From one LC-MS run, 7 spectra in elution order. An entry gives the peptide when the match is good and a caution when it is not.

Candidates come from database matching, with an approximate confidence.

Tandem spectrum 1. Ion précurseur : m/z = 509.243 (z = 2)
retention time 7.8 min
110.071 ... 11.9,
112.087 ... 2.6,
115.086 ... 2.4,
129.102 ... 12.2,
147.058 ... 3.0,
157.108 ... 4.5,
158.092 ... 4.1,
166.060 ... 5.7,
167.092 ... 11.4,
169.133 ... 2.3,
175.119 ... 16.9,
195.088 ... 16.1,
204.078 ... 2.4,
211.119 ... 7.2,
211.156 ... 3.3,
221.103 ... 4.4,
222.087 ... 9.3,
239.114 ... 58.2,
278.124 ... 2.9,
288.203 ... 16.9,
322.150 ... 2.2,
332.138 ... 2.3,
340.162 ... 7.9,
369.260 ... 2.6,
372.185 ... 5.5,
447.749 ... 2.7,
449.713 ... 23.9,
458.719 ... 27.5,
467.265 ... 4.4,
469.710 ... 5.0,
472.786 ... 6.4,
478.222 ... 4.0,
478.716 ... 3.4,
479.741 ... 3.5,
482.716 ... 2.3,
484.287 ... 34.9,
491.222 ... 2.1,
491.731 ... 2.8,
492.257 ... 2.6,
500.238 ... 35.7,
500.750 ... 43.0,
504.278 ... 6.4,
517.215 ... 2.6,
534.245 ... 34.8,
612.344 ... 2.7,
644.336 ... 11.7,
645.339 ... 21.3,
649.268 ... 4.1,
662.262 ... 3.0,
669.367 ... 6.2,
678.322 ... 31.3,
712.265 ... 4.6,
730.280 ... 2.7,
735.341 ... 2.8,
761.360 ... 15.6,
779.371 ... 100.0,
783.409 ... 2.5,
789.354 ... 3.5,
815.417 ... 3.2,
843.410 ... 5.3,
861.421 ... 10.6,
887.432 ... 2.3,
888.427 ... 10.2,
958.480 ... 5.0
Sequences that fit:
1. THTC[+71.0371]SELR, probability 0.75
Labelled peaks:
- 779.371: y6+
- 239.114: b2+
- 500.238: parent-H2O++
- 678.322: y5+
- 458.719: y7++
- 449.713: y7-H2O++
- 288.203: y2+
- 175.119: y1+
- 761.360: y6-H2O+
- 110.071: imm(H)
- 340.162: b3+
- 211.119: a2+
- 504.278: y4+
- 712.265: b6-H2O+
- 157.108: y1-H2O+
- 221.103: b2-H2O+
- 158.092: y1-NH3+
- 730.280: b6+
- 112.087: imm(R-NH3)
- 322.150: b3-H2O+

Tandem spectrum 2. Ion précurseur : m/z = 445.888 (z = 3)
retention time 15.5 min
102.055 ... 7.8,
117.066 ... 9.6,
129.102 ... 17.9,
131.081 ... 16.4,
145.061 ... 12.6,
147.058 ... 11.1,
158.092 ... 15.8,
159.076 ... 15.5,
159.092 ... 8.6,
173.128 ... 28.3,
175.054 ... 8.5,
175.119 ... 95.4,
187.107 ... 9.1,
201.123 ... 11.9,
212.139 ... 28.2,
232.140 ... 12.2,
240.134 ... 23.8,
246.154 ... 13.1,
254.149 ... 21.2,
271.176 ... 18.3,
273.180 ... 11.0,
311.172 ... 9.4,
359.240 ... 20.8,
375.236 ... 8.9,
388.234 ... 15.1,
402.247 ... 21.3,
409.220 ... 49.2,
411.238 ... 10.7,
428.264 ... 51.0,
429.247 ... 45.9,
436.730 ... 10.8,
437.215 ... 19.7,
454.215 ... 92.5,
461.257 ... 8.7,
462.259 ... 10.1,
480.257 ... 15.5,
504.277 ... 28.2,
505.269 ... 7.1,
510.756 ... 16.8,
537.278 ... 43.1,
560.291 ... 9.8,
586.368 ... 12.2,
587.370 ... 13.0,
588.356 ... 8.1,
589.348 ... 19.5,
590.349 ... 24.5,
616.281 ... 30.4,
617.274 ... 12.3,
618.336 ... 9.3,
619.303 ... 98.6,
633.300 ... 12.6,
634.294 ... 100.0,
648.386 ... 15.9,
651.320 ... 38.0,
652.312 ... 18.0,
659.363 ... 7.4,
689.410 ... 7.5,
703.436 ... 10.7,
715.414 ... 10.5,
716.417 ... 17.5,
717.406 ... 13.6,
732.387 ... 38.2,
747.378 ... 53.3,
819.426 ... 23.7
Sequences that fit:
1. ESVLPSSC[+71.0371]MRR, probability 0.60
Labelled peaks:
- 175.119: y1+
- 454.215: y7++
- 510.756: y8++
- 158.092: y1-NH3+
- 462.259: y3+
- 560.291: y9++
- 102.055: a1+

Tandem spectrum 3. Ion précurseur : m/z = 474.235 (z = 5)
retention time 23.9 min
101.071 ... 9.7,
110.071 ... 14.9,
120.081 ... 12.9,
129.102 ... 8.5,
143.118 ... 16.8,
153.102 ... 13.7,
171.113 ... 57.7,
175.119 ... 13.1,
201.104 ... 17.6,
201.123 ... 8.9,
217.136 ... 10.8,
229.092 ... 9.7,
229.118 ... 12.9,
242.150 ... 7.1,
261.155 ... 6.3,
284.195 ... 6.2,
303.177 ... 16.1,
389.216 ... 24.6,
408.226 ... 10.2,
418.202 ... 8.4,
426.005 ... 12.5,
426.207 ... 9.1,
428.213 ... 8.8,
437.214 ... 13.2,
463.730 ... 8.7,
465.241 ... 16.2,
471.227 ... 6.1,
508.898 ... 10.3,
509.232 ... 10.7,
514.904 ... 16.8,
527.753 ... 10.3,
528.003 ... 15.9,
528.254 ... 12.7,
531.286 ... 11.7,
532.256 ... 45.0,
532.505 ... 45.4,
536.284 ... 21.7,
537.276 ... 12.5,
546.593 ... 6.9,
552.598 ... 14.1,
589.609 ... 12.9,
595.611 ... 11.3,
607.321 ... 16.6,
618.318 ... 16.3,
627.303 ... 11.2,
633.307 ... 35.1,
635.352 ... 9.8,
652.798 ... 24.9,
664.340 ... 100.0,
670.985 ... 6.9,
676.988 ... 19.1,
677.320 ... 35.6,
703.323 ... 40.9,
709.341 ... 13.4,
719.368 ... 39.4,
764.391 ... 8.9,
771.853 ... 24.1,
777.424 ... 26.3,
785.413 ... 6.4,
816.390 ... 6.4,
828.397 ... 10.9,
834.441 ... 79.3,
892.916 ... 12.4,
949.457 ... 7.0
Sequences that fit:
1. LGAPMIELHTGC[+71.0371]FANHSGRER, probability 0.70
Labelled peaks:
- 171.113: b2+
- 703.323: y12++
- 677.320: y17+++ isotope
- 633.307: y16+++
- 652.798: y11++
- 771.853: y13++
- 676.988: y17+++
- 514.904: y13+++
- 143.118: a2+
- 110.071: imm(H)
- 552.598: y14+++
- 153.102: b2-H2O+
- 709.341: y18+++
- 175.119: y1+
- 120.081: imm(F)
- 426.005: y18^5
- 892.916: y15++
- 595.611: y15+++
- 828.397: y14++
- 426.207: y18^5 isotope
- 428.213: y7++
- 463.730: y8++
- 242.150: b3+
- 949.457: y16++
- 471.227: internal PMIE

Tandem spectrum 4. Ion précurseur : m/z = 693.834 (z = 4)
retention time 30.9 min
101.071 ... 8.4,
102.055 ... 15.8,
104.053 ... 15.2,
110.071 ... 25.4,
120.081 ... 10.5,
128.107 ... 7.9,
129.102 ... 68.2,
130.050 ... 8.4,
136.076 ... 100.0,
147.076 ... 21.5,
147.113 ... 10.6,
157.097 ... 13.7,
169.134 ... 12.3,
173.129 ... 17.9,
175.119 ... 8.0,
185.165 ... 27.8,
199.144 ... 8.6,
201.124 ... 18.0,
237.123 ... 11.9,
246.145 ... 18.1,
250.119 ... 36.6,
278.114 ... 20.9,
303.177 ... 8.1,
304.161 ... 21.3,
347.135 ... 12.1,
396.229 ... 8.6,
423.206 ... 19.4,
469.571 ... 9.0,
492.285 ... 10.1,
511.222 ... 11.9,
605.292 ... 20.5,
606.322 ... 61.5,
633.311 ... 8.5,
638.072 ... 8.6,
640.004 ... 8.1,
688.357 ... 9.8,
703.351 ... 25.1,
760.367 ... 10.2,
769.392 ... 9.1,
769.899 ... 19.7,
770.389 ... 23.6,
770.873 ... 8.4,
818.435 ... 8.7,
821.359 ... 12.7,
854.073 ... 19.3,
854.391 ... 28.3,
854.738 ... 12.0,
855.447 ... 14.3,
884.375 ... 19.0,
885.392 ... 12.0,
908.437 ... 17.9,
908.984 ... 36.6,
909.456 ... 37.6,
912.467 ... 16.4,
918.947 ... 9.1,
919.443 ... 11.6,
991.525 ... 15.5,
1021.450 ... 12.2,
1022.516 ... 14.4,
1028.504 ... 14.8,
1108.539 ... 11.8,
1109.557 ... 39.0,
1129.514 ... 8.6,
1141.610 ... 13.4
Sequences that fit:
1. VLDDKFGVEKGMMSTIHSYTNDQ[+0.9840]R, probability 0.45
2. VLDDKFGVEKGMMSTIHSYTN[+0.9840]DQR, probability 0.30
Positional isomers that this scan does not fully resolve.
Labelled peaks for the leading candidate:
- 136.076: imm(Y)
- 185.165: a2+
- 110.071: imm(H)
- 304.161: y2+
- 884.375: y7+
- 102.055: imm(E)
- 104.053: imm(M)
- 821.359: y14++
- 885.392: y15++
- 511.222: y8++
- 120.081: imm(F)
- 760.367: b14-H2O++
- 175.119: y1+

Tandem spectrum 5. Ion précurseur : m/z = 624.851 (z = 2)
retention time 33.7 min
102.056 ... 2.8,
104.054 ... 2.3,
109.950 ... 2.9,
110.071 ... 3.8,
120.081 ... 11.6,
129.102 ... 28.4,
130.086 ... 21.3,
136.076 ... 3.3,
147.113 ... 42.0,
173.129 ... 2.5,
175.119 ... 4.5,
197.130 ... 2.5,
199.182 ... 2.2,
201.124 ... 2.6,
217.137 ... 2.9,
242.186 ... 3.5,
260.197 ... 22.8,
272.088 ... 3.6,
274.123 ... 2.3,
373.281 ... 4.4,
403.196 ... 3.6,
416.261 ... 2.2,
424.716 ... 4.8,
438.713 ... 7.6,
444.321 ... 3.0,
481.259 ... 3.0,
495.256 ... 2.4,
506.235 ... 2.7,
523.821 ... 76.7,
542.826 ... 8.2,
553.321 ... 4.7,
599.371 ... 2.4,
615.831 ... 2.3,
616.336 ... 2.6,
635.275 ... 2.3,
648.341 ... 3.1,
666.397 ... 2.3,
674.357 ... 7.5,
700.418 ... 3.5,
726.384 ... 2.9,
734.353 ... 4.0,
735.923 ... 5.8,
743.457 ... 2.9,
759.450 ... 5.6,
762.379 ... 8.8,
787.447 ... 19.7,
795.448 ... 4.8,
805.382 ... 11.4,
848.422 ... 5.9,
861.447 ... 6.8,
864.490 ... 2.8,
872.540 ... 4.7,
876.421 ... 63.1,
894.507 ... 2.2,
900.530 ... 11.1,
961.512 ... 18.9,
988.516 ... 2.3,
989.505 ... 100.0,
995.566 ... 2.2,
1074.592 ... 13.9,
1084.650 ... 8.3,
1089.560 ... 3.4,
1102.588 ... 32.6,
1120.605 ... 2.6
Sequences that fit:
1. SDFREVAALIK, probability 0.99
Calculated monoisotopic mass: 1247.6874 Da; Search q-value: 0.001; Organism: Akkermansia muciniphila; Specificity: one end was not made by the enzyme; Order taken from the database: S1-D2, F3-R4
Labelled peaks:
- 989.505: b9+
- 523.821: y9++
- 876.421: b8+
- 147.113: y1+
- 1102.588: b10+
- 129.102: y1-H2O+
- 260.197: y2+
- 130.086: y1-NH3+
- 961.512: a9+
- 1074.592: a10+
- 120.081: imm(F)
- 805.382: b7+
- 438.713: b8++
- 848.422: a8+
- 373.281: y3+
- 734.353: b6+
- 403.196: b7++
- 242.186: y2-H2O+
- 444.321: y4+
- 102.056: imm(E)
- 506.235: b4+
- 616.336: parent-NH3++
- 495.256: b9++
- 635.275: b5+

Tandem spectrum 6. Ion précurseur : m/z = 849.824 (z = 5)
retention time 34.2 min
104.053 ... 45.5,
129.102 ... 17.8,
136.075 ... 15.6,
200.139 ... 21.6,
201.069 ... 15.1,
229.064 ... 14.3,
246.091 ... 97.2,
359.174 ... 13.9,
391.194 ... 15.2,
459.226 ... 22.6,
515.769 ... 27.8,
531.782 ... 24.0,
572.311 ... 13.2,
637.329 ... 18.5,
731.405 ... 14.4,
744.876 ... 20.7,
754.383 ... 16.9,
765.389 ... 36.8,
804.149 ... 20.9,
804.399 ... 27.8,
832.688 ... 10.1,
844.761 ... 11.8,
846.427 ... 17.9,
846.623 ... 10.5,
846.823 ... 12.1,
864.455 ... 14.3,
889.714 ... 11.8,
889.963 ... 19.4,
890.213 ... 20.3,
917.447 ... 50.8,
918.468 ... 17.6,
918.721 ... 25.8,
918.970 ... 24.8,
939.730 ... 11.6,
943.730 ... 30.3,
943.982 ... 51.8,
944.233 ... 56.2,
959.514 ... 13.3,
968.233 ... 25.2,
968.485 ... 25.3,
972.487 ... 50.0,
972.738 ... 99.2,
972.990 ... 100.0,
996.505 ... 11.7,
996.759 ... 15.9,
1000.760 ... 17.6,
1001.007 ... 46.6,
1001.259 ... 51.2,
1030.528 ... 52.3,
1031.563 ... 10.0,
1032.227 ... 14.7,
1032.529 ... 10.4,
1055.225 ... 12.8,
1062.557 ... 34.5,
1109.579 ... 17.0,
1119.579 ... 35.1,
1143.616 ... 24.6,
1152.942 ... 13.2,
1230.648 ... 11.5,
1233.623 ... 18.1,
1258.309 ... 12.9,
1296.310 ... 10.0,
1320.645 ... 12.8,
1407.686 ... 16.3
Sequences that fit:
1. MNIDTDTQYAFTRPIVSHMC[+71.0371]EHINGVLKIDGEVGNKK, probability 0.25
Labelled peaks:
- 246.091: b2+
- 104.053: imm(M)
- 846.427: y8+
- 129.102: y1-H2O+
- 1109.579: y29+++
- 136.075: imm(Y)
- 731.405: y7+
- 864.455: y23+++
- 229.064: b2-NH3+
- 359.174: b3+
- 959.514: y9+
- 1055.225: y28+++
- 1296.310: y34+++

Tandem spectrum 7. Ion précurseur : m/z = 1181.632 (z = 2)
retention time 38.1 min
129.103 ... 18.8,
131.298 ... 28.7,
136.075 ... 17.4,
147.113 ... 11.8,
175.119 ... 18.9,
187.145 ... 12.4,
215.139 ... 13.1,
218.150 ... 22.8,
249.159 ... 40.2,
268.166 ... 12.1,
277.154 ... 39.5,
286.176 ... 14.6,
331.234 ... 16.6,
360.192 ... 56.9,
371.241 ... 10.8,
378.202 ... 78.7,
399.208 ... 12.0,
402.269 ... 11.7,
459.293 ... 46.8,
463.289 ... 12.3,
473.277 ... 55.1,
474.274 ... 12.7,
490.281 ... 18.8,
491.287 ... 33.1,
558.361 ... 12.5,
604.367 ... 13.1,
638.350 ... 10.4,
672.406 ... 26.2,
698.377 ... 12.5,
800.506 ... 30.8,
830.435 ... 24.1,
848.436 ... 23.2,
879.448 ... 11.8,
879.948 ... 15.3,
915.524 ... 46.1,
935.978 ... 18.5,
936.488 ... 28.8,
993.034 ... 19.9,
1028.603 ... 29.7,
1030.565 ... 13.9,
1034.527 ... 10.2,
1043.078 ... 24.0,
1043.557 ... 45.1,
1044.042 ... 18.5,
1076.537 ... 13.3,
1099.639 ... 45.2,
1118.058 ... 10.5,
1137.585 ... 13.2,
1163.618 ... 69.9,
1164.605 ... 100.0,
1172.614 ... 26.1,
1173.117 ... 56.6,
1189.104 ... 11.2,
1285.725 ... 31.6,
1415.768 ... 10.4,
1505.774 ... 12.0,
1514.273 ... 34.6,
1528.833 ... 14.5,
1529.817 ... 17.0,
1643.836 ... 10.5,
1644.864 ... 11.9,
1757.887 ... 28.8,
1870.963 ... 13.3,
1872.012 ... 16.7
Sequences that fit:
1. YITILNDNEWAIDKNVGALAK with an M+1 precursor, probability 0.99
Calculated monoisotopic mass: 2360.2376 Da; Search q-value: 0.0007; Organism: Akkermansia muciniphila; Order taken from the database: Y1-I2, N8-E9
Labelled peaks:
- 378.202: b3+
- 360.192: b3-H2O+
- 1173.117: parent-NH3++ isotope
- 473.277: b4-H2O+
- 459.293: y5+
- 915.524: y9+
- 1099.639: y11+
- 249.159: a2+
- 277.154: b2+
- 491.287: b4+
- 1285.725: y12+
- 800.506: y8+
- 1028.603: y10+
- 1757.887: y16+
- 672.406: y7+
- 1172.614: parent-NH3++
- 218.150: y2+
- 129.103: y1-H2O+
- 935.978: y17++
- 136.075: imm(Y)
- 331.234: y3+
- 879.948: y16++ isotope
- 1528.833: y14+
- 1870.963: y17+
- 1076.537: b9+
- 215.139: internal IT
- 604.367: b5+
- 558.361: y6+
- 187.145: internal IT-CO
- 463.289: a4+
- 147.113: y1+
- 879.448: y16++
- 402.269: y4+
- 1643.836: y15+
- 1034.527: y19-NH3++

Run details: Biological source: Akkermansia muciniphila ATCC BAA-835. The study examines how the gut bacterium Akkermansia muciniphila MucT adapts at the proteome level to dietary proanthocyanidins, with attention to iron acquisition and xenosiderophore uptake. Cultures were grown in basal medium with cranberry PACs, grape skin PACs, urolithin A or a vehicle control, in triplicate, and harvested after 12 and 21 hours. Sample conditions: strain: MucT (ATCC BAA-835); material: cells; medium: basal medium; treatment: vehicle control; time: 21 h. Enzyme used for proteolysis: trypsin. Fragmentation was carried out by HCD, with Orbitrap Exploris 480 as the instrument.